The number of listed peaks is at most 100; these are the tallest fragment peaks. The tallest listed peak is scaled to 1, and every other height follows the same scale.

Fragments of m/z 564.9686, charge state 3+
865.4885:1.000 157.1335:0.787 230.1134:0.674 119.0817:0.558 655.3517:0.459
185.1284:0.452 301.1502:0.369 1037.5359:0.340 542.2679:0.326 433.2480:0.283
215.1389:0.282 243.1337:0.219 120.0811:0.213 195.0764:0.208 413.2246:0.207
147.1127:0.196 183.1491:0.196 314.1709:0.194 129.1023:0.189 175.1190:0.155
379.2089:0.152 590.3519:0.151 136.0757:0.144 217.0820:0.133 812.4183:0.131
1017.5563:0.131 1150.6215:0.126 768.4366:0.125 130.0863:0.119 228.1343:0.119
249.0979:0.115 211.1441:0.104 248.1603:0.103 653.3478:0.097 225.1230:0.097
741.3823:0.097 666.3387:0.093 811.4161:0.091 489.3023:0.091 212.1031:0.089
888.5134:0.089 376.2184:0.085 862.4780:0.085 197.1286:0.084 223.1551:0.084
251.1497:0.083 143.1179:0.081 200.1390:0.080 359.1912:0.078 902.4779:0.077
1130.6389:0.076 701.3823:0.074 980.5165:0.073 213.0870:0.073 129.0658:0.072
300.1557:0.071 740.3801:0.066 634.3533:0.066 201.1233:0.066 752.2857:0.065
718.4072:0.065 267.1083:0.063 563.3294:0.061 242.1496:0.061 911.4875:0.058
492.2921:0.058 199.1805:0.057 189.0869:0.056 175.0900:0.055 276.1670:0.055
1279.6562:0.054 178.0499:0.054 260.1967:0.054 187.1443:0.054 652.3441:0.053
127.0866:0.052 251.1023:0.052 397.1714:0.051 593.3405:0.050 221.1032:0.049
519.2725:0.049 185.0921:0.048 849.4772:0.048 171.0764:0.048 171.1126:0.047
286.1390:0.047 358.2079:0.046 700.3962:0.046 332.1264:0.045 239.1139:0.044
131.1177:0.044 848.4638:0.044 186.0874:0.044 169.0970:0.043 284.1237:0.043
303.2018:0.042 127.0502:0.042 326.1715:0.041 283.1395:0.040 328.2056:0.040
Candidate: TQAIEIGDPLLEHTR 99%
Modified residues: none
Precursor error: -0.2 ppm
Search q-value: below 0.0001
Precursor neutral mass: 1691.884 Da
Fragment annotation: 175.1190 (y1+) | 212.1031 (b2-H2O+) | 213.0870 (b2-NH3+) | 230.1134 (b2+) | 276.1670 (y2+) | 283.1395 (b3-H2O+) | 284.1237 (b3-NH3+) | 286.1390 (internal-IGD) | 300.1557 (internal-EIG) | 301.1502 (b3+) | 314.1709 (internal-AIE) | 326.1715 (internal-DPL) | 413.2246 (y3+) | 433.2480 (y7++) | 519.2725 (y9++) | 542.2679 (y4+) | 655.3517 (y5+) | 768.4366 (y6+) | 848.4638 (y7-NH3+) | 865.4885 (y7+) | 980.5165 (y8+) | 1037.5359 (y9+) | 1150.6215 (y10+) | 1279.6562 (y11+)

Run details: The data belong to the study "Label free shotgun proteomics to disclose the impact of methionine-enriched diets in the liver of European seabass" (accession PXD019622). The sample was taken from Dicentrarchus labrax. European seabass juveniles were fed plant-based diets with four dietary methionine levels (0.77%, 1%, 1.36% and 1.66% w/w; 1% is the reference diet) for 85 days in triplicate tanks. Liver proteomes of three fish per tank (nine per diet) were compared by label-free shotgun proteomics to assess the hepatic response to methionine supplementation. Sample conditions: material: liver; time: 85 days of feeding. Enzymatic digestion was performed using trypsin. Instrument for these spectra: Q Exactive.